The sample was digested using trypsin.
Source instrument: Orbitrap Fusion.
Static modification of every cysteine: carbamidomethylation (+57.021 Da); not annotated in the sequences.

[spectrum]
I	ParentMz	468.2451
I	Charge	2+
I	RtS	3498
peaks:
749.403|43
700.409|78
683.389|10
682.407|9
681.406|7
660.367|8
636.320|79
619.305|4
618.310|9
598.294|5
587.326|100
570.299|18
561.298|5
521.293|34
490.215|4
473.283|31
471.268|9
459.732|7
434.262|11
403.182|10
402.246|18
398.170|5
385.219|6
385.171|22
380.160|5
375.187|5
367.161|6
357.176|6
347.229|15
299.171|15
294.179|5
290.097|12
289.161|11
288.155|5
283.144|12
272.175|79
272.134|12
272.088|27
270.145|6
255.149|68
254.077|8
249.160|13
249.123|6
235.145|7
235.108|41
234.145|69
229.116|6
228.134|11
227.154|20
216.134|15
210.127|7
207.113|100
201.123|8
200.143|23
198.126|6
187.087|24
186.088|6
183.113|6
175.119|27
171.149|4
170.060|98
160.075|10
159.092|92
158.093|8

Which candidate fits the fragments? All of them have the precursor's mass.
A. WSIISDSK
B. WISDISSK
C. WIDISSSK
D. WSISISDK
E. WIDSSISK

WIDSSISK, listed as E. Ion matches (b and y): 3 for A, 4 for B, 4 for C, 2 for D and 6 for E.

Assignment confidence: 99%
Peak annotations: y2 +SK (234.145), y3 +I (347.229), y4 +S (434.262), y5 +S (521.293), y6 +D (636.320), y7 +I (749.403), y2-18 (216.134), y6-18 (618.310), a2 (272.175), parent-17^2 (459.732), internal-SSI-18 (270.145), internal-DSS-18 (272.088), internal-SSI (288.155), internal-DSS (290.097), internal-SSIS (375.187), internal-IDSS (403.182), Imm-W (159.092)
Probably co-isolated: AYINALNR (2+, m/z 467.76): y1 (175.119), b2 (235.108), y2 (289.161), y3 (402.246), y4 (473.283), y5 (587.326), y6 (700.409)